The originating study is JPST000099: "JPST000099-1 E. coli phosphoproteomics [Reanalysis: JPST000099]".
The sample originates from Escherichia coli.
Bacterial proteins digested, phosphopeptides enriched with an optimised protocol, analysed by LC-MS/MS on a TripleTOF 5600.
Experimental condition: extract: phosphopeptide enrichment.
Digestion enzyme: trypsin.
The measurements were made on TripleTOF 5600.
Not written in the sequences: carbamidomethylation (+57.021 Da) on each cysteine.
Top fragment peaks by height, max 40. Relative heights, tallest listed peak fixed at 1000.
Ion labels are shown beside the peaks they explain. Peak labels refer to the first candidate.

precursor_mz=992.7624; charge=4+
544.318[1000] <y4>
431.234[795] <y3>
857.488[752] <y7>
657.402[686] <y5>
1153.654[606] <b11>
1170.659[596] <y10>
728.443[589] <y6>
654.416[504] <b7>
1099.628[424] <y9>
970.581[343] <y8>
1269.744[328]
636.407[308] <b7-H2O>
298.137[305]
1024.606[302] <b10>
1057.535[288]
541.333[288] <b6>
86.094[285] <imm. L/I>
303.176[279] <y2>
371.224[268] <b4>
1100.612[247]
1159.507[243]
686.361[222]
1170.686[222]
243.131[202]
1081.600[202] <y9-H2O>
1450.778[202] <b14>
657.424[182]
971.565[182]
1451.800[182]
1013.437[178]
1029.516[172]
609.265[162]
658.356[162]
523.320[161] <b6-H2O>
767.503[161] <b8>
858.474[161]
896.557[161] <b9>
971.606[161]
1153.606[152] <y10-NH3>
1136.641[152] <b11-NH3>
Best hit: LSAVLGLLEQEPEAFLQSGAQADDSEVAEIEALIQQR
Match confidence: highly likely, 90%
Precursor mass error: +3.6 ppm
Cleavages seen: 17 of 36
Protein: Cysteine--tRNA ligase (cysS, Q8XCT9)
Location: 387-423
Species: Escherichia coli
Measured neutral mass: 3967.020 Da
Residues whose order the peaks leave open: L1-V4, L5-G6, P12-A14, F15-V27, Q36-R37